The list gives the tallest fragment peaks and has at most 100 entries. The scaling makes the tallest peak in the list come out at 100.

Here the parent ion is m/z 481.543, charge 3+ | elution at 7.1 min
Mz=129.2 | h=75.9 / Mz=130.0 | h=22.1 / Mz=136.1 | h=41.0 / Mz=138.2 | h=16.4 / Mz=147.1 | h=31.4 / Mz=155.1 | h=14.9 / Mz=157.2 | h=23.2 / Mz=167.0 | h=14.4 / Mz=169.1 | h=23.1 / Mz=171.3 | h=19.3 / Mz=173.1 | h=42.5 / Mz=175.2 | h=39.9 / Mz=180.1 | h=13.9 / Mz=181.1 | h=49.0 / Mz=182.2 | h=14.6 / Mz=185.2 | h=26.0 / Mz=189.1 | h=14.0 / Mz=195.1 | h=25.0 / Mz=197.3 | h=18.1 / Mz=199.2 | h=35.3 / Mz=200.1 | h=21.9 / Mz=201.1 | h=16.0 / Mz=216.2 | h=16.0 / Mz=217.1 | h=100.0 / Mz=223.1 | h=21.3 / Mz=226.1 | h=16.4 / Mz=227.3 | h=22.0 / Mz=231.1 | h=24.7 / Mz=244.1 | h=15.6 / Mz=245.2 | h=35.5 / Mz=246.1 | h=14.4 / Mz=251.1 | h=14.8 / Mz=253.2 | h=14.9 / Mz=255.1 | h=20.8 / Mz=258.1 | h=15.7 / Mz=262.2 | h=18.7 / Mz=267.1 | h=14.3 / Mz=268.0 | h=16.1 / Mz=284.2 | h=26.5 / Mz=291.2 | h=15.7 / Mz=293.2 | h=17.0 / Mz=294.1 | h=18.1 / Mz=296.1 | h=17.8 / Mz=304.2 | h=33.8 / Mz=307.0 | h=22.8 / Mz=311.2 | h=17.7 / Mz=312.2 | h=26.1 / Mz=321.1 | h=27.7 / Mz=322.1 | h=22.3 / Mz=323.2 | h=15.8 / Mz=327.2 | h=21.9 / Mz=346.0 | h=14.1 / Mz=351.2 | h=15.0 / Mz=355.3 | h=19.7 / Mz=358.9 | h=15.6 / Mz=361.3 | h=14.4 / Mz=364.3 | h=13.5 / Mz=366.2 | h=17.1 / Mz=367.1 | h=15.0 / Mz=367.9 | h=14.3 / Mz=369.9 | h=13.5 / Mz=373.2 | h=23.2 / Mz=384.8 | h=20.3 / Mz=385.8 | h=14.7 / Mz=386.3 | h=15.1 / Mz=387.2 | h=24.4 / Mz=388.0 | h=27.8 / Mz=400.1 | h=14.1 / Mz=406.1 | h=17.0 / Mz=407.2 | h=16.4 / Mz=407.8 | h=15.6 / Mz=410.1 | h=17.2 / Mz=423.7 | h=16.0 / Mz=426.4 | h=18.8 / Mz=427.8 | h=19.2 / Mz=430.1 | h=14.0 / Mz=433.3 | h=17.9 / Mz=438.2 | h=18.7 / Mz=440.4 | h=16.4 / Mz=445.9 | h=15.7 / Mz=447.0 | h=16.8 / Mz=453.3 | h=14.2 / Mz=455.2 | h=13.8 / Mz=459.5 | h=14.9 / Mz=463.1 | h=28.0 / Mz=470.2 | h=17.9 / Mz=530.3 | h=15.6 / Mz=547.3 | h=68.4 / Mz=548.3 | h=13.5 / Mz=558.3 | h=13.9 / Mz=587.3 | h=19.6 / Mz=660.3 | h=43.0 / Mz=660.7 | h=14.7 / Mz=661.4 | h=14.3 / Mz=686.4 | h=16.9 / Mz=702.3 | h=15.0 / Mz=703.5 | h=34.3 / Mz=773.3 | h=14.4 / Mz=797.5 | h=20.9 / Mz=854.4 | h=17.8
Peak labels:
y1	175.2
a2	217.1
b2	245.2
y2	304.2
y7++	427.8
y3	433.3
b4-H2O	470.2
y4	547.3
y4 13C	548.3
y5	660.3
y6	797.5
y7	854.4
Peptide: DEENTGHINEER (very high)
Formula: C56H87N19O26 | Theoretical neutral mass: 1441.6070 Da | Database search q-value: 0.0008 | From protein: Myosin regulatory light chain sqh (550973, A0A7M7TFL6) | Residues: 113-124 | Precursor neutral mass: 1441.607 Da | Termini: one end was not made by the enzyme | Residues whose order the peaks leave open: D1-E2, E3-T5

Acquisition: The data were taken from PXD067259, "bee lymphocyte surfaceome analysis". Sampled organism(s): Apis mellifera. Sample details: material: hemocytes; extract: cell-surface tryptic shaving peptides. The peptides result from digestion with trypsin. Run on Orbitrap Exploris 240, fragmented with HCD. Fragment masses are of low resolution, good to about 0.5 m/z.